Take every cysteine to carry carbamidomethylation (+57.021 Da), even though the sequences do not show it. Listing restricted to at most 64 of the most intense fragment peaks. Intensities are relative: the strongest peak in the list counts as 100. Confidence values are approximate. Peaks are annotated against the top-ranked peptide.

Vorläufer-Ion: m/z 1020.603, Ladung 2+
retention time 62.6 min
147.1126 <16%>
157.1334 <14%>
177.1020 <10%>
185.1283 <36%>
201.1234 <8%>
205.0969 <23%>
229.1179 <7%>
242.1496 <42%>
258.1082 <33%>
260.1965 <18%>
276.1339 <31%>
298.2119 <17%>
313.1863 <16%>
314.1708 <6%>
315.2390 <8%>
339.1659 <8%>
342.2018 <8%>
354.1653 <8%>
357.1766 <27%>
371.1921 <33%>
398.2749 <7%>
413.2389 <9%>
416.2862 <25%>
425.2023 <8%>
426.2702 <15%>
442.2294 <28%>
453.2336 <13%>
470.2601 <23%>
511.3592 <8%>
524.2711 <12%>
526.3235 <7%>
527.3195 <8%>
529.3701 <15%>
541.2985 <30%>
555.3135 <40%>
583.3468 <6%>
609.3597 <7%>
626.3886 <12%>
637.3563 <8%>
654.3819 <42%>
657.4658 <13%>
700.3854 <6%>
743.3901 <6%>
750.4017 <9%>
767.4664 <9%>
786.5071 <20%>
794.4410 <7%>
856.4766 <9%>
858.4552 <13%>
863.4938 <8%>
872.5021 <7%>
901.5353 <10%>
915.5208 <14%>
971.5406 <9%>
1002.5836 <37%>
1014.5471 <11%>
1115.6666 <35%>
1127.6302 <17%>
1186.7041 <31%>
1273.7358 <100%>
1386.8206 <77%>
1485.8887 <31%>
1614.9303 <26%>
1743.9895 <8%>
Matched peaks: 147.1126 = y1 +K; 260.1965 = y2 +I; 416.2862 = y4 +GV; 529.3701 = y5 +I; 657.4658 = y6 +K; 786.5071 = y7 +E; 901.5353 = y8 +D; 1002.5836 = y9 +T; 1115.6666 = y10 +L; 1186.7041 = y11 +A; 1273.7358 = y12 +S; 1386.8206 = y13 +I; 1485.8887 = y14 +V; 1614.9303 = y15 +E; 185.1283 = b2 +LA; 298.2119 = b3 +I; 426.2702 = b4 +Q; 555.3135 = b5 +E; 654.3819 = b6 +V; 767.4664 = b7 +I; 398.2749 = y4-H2O; 637.3563 = b6-NH3; 157.1334 = a2; 527.3195 = a5; 626.3886 = a6; 201.1234 = int IS; 229.1179 = int EV; 242.1496 = int IQ; 258.1082 = int QE; 313.1863 = int AIQ; 339.1659 = int QEV-H2O; 342.2018 = int EVI; 357.1766 = int QEV; 371.1921 = int IQE; 442.2294 = int AIQE; 470.2601 = int IQEV
Hits:
- LAIQEVISALTDEKIGVIK - very high
Modifications: none; Elemental formula: C92H162N22O29; Calculated mass: 2039.1878 Da; Matched intensity: 74%; Bonds covered: 16 of 18; Order taken from the database: L1-A2, G16-V17

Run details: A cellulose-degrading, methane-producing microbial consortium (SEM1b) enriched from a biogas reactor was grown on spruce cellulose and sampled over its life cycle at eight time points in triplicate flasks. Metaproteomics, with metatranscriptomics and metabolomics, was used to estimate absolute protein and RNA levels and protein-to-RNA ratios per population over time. Protease: trypsin. Measured on Q Exactive (HCD).